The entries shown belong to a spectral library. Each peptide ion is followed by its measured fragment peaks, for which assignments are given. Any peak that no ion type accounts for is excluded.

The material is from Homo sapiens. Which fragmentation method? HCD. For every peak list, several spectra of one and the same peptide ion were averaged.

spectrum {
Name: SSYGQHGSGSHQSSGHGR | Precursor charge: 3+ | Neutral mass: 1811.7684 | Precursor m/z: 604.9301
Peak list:
136.076 97 "imm(Y)"
145.061 17 "int(GS)"
147.077 25 "a2"
175.072 19 "b2"
175.119 31 "y1"
195.088 19 "int(HG)"
232.141 12 "y2"
320.124 16 "b3-H2O"
355.670 11 "y7-H2O++"
356.163 15 "y7-NH3++"
426.223 11 "y4"
433.204 16 "y8++"
496.228 14 "y5-NH3"
513.254 34 "y5"
546.908 19 "y16+++"
568.252 10 "y12-H2O++"
568.748 15 "y12-NH3++"
577.259 43 "y12++"
599.256 16 "precursor-NH3+++"
600.285 100 "y6"
636.783 12 "y13-H2O++"
637.278 14 "y13-NH3++"
645.787 52 "y13++"
711.317 15 "y7-NH3"
728.344 53 "y7"
738.327 26 "y15++"
1153.508 15 "y12"
}
ID confidence: almost certain, 99%

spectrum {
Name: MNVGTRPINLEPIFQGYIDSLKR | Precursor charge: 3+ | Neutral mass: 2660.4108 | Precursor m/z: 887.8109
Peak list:
183.150 34 "int(PI-CO)"
211.144 26 "int(PI)"
228.133 7 "int(IN)"
246.091 27 "b2"
358.210 8 "int(PIF)"
503.330 17 "y4"
613.826 17 "y10++"
618.355 12 "y5"
659.321 10 "b6"
661.845 14 "b12++"
718.895 10 "y12++"
719.400 16 "y12++ M+1"
731.441 19 "y6"
894.501 16 "y7"
951.525 76 "y8"
983.508 16 "b9"
1062.544 11 "y9-NH3"
1079.574 28 "y9"
1096.602 14 "b10"
1197.641 21 "a11"
1198.660 11 "a11 M+1"
1209.639 11 "y10-NH3"
1225.632 75 "b11"
1226.646 100 "y10"
1436.787 50 "y12"
}
ID confidence: almost certain, 99%

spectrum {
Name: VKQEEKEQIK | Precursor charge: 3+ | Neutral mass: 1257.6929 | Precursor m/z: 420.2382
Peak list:
102.054 9 "imm(E)"
129.102 100 "y1-H2O"
130.086 20 "y1-NH3"
147.112 32 "y1"
258.107 4 "int(QE)"
260.196 23 "y2"
371.228 3 "y3-NH3"
378.716 3 "y6-H2O++"
388.255 3 "y3"
507.267 15 "y8-H2O++"
507.760 29 "y8-NH3++"
516.272 5 "y8++"
517.298 11 "y4"
571.806 4 "y9-NH3++"
580.318 22 "y9++"
580.818 23 "y9++ M+1"
645.391 8 "y5"
903.477 9 "y7"
1014.512 6 "y8-NH3"
1031.535 8 "y8"
1032.524 5 "y8 M+1"
}
ID confidence: almost certain, 99%

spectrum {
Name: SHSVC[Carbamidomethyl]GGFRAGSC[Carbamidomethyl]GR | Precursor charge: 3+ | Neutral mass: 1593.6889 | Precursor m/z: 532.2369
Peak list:
110.071 5 "imm(H)"
133.043 3 "imm(C(cam))"
175.119 2 "y1"
197.103 8 "a2"
207.087 2 "b2-H2O"
225.098 39 "b2"
294.119 3 "b3-H2O"
312.130 5 "b3"
393.188 1 "b4-H2O"
503.226 11 "y14+++"
512.741 3 "y10++"
526.233 12 "precursor-H2O+++"
536.224 3 "y5"
584.243 3 "y11-NH3++"
592.756 14 "y11++"
607.262 3 "y6"
642.290 23 "y12++"
676.801 9 "y13-H2O++"
685.806 100 "y13++"
746.336 2 "y7-NH3"
950.428 2 "y9-NH3"
1007.446 3 "y10-NH3"
1167.476 2 "y11-NH3"
}
ID confidence: almost certain, 99%